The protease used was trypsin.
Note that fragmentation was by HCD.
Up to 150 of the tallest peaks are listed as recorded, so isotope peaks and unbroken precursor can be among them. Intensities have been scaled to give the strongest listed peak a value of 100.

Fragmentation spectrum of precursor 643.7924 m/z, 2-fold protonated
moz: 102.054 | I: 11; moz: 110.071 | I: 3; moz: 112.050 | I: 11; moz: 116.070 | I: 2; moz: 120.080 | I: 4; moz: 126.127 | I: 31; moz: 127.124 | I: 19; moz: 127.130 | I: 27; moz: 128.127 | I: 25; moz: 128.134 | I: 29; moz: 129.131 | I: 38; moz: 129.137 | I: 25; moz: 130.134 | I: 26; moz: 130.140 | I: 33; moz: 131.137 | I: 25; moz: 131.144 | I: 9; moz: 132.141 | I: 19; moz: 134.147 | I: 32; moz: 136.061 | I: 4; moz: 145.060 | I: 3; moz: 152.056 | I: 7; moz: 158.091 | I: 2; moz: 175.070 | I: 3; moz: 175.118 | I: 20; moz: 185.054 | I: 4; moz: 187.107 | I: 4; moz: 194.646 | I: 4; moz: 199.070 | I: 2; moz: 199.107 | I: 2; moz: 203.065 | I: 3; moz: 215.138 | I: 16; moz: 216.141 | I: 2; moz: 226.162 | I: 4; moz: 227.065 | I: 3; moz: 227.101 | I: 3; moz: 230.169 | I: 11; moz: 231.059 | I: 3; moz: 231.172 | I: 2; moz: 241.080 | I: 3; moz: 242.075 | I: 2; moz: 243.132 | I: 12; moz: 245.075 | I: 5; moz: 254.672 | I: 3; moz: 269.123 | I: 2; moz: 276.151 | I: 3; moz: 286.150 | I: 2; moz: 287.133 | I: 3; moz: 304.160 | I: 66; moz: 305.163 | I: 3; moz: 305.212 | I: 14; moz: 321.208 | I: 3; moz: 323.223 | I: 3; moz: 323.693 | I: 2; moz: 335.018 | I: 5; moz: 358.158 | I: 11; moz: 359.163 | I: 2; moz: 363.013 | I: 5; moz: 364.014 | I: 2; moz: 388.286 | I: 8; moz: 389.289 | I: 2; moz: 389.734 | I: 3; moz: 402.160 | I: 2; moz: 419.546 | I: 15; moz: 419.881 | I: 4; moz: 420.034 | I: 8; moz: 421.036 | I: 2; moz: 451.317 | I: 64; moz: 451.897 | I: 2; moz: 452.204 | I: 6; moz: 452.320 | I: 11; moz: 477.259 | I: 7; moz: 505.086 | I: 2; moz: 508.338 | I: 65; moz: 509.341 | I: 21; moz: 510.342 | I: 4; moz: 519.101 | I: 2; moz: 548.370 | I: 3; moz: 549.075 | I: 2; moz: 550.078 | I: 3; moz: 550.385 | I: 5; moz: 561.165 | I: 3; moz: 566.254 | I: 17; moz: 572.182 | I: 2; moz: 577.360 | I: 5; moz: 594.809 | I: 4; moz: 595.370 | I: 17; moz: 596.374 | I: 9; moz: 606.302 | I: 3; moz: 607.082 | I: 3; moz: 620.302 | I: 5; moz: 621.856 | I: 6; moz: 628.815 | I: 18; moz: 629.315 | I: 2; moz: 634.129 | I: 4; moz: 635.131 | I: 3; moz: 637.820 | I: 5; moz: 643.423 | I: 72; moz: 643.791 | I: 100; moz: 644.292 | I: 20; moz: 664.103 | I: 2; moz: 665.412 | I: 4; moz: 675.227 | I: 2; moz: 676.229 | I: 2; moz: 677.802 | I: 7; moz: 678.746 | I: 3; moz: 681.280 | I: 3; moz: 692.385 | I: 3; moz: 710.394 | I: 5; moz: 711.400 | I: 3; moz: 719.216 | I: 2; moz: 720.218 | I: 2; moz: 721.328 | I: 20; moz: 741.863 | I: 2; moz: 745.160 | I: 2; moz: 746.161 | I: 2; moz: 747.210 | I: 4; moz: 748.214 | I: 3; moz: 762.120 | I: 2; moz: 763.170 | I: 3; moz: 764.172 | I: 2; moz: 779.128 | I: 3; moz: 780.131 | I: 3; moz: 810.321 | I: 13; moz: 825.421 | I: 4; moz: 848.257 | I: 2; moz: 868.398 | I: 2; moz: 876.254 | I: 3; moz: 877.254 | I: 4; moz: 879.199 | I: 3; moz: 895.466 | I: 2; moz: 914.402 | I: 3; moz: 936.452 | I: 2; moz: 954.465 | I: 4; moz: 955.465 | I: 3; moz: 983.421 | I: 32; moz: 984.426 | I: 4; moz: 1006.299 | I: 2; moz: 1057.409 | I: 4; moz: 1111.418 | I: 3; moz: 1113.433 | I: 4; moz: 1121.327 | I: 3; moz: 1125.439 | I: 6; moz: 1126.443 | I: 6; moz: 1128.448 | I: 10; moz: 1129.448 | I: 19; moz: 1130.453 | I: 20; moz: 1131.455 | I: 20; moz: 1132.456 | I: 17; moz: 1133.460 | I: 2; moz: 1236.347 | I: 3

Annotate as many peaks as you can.
y1 +R (175.118), y2 +E (304.160), y4 +FD (566.254), y5 +D (681.280), y6 +E (810.321), b2 +[+304.2071]-GD (477.259), b3 +E (606.302), b4 +D (721.328), b5 +F (868.398), b6 +D (983.421), y1-NH3 (158.091), y2-H2O (286.150), y2-NH3 (287.133), y3-NH3 (402.160), precursor++ (643.791), immonium E (102.054), immonium F (120.080), cleaved tag (305.212), reporter (126.127), reporter (127.124), reporter (127.130), reporter (128.127), reporter (128.134), reporter (129.131), reporter (129.137), reporter (130.134), reporter (130.140), reporter (131.137), reporter (131.144), reporter (132.141), reporter (134.147), y2 isotope (305.163), precursor++ isotope (644.292), b6 isotope (984.426)

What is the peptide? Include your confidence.
[+304.2071]-GDEDFDER, probability 99%

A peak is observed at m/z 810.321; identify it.
m/z 810.321 represents y6, namely the last 6 residues (EDFDER), charge 1+.

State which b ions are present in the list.
b2, b3, b4, b5 and b6.